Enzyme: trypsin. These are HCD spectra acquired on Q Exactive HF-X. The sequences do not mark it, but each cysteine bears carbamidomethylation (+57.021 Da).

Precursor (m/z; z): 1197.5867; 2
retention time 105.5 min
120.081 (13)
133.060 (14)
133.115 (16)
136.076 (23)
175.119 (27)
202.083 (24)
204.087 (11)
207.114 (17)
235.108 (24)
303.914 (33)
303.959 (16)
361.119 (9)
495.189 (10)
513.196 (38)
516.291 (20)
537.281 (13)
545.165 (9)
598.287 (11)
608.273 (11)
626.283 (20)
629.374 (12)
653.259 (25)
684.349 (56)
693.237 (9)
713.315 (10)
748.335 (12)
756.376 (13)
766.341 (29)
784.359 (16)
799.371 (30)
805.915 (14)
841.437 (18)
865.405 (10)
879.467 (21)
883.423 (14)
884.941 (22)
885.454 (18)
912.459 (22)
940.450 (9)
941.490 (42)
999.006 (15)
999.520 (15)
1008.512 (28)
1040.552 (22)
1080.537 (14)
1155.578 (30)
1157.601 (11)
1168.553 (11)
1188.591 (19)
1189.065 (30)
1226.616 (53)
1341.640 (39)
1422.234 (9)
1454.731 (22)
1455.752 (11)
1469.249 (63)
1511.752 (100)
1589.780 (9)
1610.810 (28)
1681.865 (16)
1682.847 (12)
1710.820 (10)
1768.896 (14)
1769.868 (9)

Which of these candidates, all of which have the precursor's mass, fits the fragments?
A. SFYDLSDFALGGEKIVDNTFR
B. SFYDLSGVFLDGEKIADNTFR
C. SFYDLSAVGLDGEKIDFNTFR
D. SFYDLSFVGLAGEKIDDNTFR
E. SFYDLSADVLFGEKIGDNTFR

Select C (SFYDLSAVGLDGEKIDFNTFR). Tally of matched b and y ions: 13 for A, 13 for B, 29 for C, 14 for D and 16 for E.

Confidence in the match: 0.99
Labelled peaks:
| m/z | ion |
|---|---|
| 175.12 | y1 +R |
| 537.28 | y4 +NTF |
| 684.35 | y5 +F |
| 799.37 | y6 +D |
| 912.46 | y7 +I |
| 1040.55 | y8 +K |
| 1226.62 | y10 +GE |
| 1341.64 | y11 +D |
| 1454.73 | y12 +L |
| 1511.75 | y13 +G |
| 756.38 | y13 2+ |
| 1610.81 | y14 +V |
| 805.92 | y14 2+ |
| 1681.87 | y15 +A |
| 841.44 | y15 2+ |
| 1768.90 | y16 +S |
| 884.94 | y16 2+ |
| 941.49 | y17 2+ +L |
| 999.01 | y18 2+ +D |
| 1080.54 | y19 2+ +Y |
| 235.11 | b2 +SF |
| 513.20 | b4 +YD |
| 626.28 | b5 +L |
| 713.32 | b6 +S |
| 784.36 | b7 +A |
| 883.42 | b8 +V |
| 940.45 | b9 +G |
| 1168.55 | b11 +LD |
| 1710.82 | b16 |
| 495.19 | b4-H2O |
| 608.27 | b5-H2O |
| 766.34 | b7-H2O |
| 865.41 | b8-H2O |
| 207.11 | a2 |
| 598.29 | a5 |
| 1188.59 | p-H2O 2+ |
| 1189.07 | p-NH3 2+ |
| 120.08 | immonium F |
| 136.08 | immonium Y |